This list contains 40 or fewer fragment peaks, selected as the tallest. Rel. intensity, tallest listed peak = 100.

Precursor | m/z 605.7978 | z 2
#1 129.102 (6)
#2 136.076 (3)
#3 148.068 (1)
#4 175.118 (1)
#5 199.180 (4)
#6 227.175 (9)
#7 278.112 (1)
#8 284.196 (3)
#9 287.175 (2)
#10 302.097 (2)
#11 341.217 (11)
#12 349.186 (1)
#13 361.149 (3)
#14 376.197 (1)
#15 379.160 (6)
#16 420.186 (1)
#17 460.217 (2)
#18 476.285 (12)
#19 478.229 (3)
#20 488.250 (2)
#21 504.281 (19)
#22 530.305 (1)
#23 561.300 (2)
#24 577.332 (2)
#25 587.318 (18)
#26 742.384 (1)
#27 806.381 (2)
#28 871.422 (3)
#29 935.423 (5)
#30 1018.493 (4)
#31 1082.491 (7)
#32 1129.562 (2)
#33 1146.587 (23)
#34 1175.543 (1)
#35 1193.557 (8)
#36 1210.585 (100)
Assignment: KFEM(ox)EQNLR
P(correct): 90%
Calculated monoisotopic mass: 1209.5812 Da; Error: -0.1 ppm; Share of listed intensity explained: 47%; Backbone bonds with an ion: 5 of 8; Protein: Keratin, type I cytoskeletal 9 (KRT9, P35527); Residues: 242-250; Neutral mass: 1209.581 Da; Specificity: one end was not made by the enzyme; Order not shown by the fragments: M4-E5, Q6-L8
Assignments:
y1: 175.12
b4-CH4SO: 488.25
y4: 530.31
y6-CH4SO: 742.38
y6: 806.38
y7-CH4SO: 871.42
y7: 935.42
y8-CH4SO: 1018.49
y8: 1082.49
prec: 1210.59

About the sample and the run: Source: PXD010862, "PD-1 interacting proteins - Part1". The sample was sourced from Mus musculus. Experimental condition: material: CD4+ effector T cells; extract: Strep-Tactin affinity purification of PD-1 complexes. Digestion of the proteins employed trypsin. Instrument | Orbitrap Fusion Lumos. The peak lists were processed by MaxQuant, which moves fragments of known charge to their 1+ m/z.